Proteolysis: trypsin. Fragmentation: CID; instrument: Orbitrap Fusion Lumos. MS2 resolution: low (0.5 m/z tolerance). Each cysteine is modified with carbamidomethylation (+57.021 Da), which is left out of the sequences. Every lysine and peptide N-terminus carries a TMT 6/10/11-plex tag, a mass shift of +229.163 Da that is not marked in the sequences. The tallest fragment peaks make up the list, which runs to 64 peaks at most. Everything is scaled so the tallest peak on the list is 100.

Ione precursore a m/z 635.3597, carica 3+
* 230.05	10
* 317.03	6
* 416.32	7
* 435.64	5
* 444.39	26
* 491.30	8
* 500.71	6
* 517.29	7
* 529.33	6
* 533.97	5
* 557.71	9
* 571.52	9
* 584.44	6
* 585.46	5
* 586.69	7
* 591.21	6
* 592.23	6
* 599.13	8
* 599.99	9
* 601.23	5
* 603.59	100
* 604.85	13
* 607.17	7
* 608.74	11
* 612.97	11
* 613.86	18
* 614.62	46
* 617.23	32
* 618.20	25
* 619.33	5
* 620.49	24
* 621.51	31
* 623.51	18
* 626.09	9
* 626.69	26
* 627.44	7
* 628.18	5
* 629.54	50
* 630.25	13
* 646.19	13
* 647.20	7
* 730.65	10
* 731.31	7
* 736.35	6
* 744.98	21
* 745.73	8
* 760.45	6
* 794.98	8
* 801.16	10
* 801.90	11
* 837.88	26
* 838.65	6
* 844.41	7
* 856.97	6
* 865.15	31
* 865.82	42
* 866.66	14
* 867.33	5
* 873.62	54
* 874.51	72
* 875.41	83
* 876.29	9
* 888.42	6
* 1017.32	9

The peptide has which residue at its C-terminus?
The residue is arginine (R).

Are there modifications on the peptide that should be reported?
No.

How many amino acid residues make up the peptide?
A total of 12 residues.

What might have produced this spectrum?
{"SVTENQENKLQR": "almost certain"}

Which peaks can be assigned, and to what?
b_1 317.03, b_3 517.29, precursor-H2O^3+ 629.54, y_8^2+ 630.25, b_4 646.19, y_10^2+ or b_9^2+ 744.98, b_5 760.45, b_10^2+ 801.90, b_11^2+ 865.82, b_6 888.42, b_7 1017.32

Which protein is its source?
Mediator of RNA polymerase II transcription subunit 17 (MED17, Q9NVC6), residues 170 to 181.

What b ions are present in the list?
b1, b3, b4, b5, b6, b7, b10 and b11.

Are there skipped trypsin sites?
1, on the C-terminal side of K9.